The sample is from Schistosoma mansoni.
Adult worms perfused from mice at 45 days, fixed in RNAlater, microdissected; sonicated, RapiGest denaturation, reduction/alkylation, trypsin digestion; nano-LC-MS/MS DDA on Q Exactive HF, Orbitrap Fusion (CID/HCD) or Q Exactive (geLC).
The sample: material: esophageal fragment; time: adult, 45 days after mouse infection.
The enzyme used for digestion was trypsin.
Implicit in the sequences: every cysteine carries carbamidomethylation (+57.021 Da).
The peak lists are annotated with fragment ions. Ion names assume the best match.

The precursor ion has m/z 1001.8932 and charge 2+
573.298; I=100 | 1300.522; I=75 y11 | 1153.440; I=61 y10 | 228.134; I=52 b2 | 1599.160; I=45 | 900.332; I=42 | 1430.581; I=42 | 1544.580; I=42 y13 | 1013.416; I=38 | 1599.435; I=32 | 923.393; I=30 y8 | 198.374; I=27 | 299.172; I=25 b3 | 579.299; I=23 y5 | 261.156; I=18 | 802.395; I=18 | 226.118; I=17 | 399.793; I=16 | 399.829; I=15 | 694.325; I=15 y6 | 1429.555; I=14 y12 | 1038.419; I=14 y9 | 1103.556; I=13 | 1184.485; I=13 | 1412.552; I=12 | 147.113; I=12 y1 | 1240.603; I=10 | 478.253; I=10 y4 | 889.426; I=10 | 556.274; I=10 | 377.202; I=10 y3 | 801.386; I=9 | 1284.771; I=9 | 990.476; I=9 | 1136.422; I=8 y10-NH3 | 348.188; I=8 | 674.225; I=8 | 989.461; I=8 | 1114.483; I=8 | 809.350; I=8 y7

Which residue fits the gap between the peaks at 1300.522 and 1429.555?
The difference is 129.033, which corresponds to glutamate (E), residue mass 129.043.

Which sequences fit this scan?
* INACDEFDDNDDTTTEK (high, 99%)

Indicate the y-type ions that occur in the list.
y1, y3, y4, y5, y6, y7, y8, y9, y10, y11, y12 and y13.

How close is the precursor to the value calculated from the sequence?
The theoretical m/z is 1001.8946, which gives an error of -1.4 ppm.

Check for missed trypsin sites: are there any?
No, none.